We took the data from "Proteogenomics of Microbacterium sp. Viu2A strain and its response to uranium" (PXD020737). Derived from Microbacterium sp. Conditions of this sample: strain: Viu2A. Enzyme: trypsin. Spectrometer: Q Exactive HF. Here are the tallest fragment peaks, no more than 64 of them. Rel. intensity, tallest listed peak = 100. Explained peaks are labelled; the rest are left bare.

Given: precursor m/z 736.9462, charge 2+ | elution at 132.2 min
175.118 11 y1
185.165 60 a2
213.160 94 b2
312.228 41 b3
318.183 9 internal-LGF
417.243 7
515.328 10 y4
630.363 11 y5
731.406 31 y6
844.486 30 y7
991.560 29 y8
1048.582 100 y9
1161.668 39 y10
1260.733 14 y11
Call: LVVLGFLTDIVQR, probability 98%
Formula: C69H117N17O18
Mass error: +1.1 ppm
Intensity explained: 99%
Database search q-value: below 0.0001
Protein match: Fe-S cluster assembly protein SufD (sufD, A0AAJ6AR92)
Order not fixed by the main ion series: L1-V2, I10-Q12